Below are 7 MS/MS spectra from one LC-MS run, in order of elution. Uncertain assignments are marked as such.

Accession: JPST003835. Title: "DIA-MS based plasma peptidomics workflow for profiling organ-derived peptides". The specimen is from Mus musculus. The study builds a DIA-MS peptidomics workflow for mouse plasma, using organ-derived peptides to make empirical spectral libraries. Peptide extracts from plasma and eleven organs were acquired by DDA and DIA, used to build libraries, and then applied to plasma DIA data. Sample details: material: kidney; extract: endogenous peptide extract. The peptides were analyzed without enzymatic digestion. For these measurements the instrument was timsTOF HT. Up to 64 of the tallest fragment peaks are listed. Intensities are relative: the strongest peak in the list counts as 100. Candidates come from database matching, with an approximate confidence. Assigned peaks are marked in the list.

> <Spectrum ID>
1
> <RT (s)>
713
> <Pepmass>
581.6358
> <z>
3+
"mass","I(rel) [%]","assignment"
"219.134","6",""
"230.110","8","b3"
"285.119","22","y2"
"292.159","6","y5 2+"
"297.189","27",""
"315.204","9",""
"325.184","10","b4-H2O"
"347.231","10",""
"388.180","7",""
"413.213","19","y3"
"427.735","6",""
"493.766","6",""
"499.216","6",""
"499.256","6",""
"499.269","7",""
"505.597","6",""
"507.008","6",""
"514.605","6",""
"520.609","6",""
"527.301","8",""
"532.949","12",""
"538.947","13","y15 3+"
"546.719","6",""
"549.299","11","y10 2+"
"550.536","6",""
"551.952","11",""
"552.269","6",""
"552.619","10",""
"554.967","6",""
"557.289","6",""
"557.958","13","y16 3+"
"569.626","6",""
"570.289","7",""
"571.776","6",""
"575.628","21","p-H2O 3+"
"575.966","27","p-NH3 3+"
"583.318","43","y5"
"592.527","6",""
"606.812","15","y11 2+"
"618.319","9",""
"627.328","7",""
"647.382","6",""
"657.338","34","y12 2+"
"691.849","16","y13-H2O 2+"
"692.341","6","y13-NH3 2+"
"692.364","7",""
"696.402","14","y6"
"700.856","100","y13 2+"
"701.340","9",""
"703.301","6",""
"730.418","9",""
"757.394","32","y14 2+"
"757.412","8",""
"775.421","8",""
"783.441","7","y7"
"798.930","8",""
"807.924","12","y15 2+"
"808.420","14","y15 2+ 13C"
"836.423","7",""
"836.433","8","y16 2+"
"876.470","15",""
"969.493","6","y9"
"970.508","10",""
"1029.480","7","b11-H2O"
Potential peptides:
1) AGTLSTDKGESLGIKHE 99%
Modified residues: none
Molecular formula: C73H123N21O28
Share of listed intensity explained: 59%
Bond coverage: 13 of 16
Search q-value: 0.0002
Protein match: Cysteine and glycine-rich protein 1 (Csrp1, P97315)
Location: 77-93

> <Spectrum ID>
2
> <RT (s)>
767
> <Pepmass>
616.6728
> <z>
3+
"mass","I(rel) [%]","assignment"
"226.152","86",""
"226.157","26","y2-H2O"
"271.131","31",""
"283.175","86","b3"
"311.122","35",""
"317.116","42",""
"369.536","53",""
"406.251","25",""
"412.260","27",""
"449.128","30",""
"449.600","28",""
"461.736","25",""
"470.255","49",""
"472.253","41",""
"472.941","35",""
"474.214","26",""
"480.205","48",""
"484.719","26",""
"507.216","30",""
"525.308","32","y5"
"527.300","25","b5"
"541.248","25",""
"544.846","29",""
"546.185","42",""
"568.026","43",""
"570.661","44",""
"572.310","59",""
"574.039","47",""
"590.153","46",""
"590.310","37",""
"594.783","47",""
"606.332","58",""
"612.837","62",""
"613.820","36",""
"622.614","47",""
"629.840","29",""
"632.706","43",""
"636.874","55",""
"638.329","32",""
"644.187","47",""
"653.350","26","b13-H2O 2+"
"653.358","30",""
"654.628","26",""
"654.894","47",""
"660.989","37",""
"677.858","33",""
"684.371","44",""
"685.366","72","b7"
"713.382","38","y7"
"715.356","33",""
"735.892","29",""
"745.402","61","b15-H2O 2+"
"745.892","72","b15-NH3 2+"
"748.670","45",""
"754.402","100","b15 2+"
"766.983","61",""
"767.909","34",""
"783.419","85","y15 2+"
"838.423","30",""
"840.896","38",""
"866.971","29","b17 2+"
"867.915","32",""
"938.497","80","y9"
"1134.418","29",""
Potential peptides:
1) GPKPFSAPKPQTSPSPKP 90%
Modified residues: none
Molecular formula: C85H134N22O24
Share of listed intensity explained: 27%
Bond coverage: 8 of 17
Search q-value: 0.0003
Protein match: Adenylyl cyclase-associated protein 1 (Cap1, P40124)
Location: 295-312

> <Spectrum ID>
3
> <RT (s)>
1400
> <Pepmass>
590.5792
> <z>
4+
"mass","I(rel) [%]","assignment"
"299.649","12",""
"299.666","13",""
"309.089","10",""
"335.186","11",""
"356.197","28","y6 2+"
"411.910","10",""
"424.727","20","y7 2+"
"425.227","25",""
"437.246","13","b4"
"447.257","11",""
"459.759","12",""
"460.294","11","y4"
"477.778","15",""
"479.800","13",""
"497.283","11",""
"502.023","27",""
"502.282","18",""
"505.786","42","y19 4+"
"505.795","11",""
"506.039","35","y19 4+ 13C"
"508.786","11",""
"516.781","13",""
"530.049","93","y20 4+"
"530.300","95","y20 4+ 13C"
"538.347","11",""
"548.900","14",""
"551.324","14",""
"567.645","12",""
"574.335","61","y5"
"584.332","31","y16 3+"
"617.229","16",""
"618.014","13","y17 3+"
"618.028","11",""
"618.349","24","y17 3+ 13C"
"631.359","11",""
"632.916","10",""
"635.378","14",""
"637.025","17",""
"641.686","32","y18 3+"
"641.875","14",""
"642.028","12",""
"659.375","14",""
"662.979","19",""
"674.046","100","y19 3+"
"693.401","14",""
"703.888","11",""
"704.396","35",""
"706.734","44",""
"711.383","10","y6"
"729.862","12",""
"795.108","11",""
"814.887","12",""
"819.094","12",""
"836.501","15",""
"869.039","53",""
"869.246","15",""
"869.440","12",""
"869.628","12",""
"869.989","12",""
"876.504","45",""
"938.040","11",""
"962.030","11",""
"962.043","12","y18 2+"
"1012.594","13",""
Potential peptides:
1) ELPPATPSPRLALPAHHNATRL 90%
Modified residues: none
Molecular formula: C105H171N33O29
Share of listed intensity explained: 45%
Bond coverage: 9 of 21
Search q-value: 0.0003
Protein match: Sodium-dependent phosphate transport protein 2A (Slc34a1, Q60825)
Location: 616-637

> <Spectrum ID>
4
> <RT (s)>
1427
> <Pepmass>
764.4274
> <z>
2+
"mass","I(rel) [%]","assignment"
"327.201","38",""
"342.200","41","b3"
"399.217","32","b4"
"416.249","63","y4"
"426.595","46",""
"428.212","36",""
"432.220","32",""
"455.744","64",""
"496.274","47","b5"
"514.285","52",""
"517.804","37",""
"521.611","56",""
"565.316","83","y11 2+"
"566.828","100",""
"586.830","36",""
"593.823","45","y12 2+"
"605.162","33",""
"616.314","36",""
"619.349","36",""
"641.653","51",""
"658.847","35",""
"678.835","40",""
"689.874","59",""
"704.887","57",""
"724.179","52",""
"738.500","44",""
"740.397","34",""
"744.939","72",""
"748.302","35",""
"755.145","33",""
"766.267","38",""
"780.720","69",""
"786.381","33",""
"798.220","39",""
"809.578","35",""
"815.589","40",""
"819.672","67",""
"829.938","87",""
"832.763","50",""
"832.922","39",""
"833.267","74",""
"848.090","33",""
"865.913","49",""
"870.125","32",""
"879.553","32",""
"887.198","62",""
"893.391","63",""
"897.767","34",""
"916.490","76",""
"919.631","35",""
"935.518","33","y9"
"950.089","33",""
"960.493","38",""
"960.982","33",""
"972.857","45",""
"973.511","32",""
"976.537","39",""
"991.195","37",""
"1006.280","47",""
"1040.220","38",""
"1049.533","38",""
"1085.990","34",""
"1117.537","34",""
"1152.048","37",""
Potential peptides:
1) LVEGPPPPPEVPKTA 90%
Modified residues: none
Molecular formula: C71H114N16O21
Share of listed intensity explained: 12%
Bond coverage: 5 of 14
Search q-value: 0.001
Protein match: Large ribosomal subunit protein uL22m (Mrpl22, Q8BU88)
Location: 172-186

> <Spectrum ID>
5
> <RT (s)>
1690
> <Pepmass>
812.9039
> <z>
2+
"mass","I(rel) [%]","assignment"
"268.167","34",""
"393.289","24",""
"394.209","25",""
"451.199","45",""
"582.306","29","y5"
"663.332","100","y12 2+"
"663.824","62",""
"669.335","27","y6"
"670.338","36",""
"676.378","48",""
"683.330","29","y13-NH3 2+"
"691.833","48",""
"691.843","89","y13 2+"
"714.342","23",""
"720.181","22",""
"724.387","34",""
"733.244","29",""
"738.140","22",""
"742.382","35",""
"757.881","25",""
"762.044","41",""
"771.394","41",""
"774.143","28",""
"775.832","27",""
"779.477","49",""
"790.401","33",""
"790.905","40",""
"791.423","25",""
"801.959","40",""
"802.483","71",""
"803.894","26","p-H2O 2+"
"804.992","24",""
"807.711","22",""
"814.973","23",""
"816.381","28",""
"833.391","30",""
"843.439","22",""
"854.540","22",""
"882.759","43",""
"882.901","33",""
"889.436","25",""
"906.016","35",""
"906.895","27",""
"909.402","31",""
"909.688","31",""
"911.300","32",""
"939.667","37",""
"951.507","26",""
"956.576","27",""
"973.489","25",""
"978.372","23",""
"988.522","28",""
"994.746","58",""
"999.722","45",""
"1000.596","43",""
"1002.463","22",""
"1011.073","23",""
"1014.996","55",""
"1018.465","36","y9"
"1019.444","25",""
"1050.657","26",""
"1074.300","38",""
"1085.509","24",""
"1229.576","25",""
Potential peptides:
1) LEGPPLDAYSIQGQH 90%
Modified residues: none
Molecular formula: C72H109N19O24
Share of listed intensity explained: 15%
Bond coverage: 5 of 14
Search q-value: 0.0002
Protein match: Poly(rC)-binding protein 1 (Pcbp1, P60335)
Location: 214-228

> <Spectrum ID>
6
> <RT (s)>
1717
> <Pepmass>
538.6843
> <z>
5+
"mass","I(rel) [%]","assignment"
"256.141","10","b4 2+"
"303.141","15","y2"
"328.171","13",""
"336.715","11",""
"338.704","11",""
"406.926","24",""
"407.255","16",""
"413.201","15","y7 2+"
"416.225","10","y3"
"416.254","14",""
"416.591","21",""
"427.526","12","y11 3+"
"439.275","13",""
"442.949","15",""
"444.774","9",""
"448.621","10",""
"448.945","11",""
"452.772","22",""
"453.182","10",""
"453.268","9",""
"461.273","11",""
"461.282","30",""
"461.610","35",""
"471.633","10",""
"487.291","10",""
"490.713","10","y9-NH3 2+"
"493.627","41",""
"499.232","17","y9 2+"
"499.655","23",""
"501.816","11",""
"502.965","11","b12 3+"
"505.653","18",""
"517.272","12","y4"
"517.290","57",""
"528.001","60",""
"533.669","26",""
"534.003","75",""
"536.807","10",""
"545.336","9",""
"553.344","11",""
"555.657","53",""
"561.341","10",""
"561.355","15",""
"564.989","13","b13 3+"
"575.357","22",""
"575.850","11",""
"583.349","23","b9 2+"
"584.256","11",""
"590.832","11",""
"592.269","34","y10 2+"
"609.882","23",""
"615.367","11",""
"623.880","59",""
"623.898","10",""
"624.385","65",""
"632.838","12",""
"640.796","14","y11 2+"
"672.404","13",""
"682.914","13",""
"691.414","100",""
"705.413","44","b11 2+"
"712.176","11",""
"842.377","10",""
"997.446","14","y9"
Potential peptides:
1) YPHLRIRTKPFPWGDGNHTLFH 90%
Modified residues: none
Molecular formula: C127H181N37O29
Share of listed intensity explained: 19%
Bond coverage: 9 of 21
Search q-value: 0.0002
Protein match: Cytochrome c oxidase subunit 6A1, mitochondrial (Cox6a1, P43024)
Location: 76-97

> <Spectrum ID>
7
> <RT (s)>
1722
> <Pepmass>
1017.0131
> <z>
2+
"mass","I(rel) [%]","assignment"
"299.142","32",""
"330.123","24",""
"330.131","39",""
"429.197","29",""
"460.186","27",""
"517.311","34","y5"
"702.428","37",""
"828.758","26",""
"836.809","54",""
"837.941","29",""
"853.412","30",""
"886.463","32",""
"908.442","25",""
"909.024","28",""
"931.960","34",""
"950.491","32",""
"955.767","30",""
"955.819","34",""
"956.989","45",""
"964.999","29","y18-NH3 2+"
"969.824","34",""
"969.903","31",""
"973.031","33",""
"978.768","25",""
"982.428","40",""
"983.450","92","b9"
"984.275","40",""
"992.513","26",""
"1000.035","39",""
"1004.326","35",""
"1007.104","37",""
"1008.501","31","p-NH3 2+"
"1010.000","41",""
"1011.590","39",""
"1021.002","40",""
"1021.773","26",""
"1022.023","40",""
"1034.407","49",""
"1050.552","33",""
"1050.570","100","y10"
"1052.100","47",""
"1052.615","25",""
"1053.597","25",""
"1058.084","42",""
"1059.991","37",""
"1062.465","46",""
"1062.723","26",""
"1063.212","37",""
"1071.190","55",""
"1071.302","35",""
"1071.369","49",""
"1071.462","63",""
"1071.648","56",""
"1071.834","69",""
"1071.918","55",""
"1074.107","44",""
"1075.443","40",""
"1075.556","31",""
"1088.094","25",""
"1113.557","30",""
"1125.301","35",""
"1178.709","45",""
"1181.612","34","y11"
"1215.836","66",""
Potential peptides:
1) SGTSYKDLMPHDLARAALS 60%